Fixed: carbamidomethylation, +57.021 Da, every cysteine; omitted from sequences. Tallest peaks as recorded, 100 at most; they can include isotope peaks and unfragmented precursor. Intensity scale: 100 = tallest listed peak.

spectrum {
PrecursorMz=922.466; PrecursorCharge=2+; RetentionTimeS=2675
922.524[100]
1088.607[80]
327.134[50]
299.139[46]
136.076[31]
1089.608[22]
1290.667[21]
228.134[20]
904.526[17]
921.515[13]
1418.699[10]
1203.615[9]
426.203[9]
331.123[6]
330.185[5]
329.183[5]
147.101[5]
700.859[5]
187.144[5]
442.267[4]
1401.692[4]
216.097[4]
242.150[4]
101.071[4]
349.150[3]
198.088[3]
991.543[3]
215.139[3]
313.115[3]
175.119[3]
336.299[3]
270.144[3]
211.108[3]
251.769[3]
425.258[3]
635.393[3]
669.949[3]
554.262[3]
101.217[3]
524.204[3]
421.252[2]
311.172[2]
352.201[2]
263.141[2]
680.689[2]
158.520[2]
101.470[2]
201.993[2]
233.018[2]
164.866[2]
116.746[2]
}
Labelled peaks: 175.119 y(1), 421.252 y(3), 635.393 y(5), 904.526 y(8), 991.543 y(9), 1088.607 y(10), 1290.667 y(12), 327.134 b(2), 426.203 b(3), 554.262 b(4), 1401.692 y(13)-NH3, 700.859 y(13)-H2O++, 299.139 a(2), 187.144 internal TI-CO, 198.088 internal QS-H2O, 215.139 internal TI, 216.097 internal QS, 228.134 internal VQ, 263.141 internal YV, 270.144 internal PTA, 313.115 internal QSD-H2O, 331.123 internal QSD, 101.071 imm(Q), 136.076 imm(Y), 1089.608 y(10) iso1
Possible identities:
1. YYVQSDPSPTATIVFR (99%)
Modifications: none | Chemical formula: C85H126N20O26 | Monoisotopic mass: 1842.9152 Da | Explained intensity: 64% | From protein: Os02g0779200 protein (Os02g0779200, Q0DX23) | Residues: 470-485 | Organism: Oryza sativa | Order not shown by the fragments: S5-D6, P9-A11, T12-I13, V14-F15

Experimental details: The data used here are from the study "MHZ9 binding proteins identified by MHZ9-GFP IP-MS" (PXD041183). The specimen is from Oryza sativa. Sample details: material: etiolated seedlings; treatment: ethylene; dose: 10 μL/L; time: 8 h ethylene, 2-day-old seedlings; extract: GFP-Trap immunoprecipitation. Proteolytic enzyme: trypsin. Instrument = Q Exactive.